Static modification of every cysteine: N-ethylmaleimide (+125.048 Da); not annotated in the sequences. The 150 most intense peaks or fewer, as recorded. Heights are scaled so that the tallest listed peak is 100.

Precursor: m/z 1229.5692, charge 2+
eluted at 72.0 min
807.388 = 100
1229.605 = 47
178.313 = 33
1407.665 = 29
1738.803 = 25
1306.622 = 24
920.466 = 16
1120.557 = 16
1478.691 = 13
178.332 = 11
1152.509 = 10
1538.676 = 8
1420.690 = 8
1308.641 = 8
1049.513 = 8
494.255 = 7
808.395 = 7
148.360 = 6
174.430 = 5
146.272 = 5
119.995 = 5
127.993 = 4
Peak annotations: y4 494.255, y7 807.388, y8 920.466, y9 1049.513, y10 1120.557, y12 1306.622, y13 1407.665, y14 1478.691, y16 1738.803, b10 1152.509, b14 1538.676, y7 isotope 808.395
Candidate peptides:
1. LFEQDSPYATGEAEIPSEEFAK - 90%
Calculated mass: 2457.1224 Da | Precursor mass error: +0.6 ppm | Share of listed intensity explained: 67% | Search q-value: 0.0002 | Stretches of unproven order: L1-S6, P7-Y8, G11-E12, P16-E18, E19-K22

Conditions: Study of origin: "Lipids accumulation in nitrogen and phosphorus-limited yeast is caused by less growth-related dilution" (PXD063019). The study covers Yarrowia lipolytica and Rhodotorula toruloides. Experimental condition: strain: IFO0880; material: cells; method: label-free data-dependent acquisition, Orbitrap Fusion Lumos. Protease for the digest: trypsin. The technique used to fragment the peptides was HCD.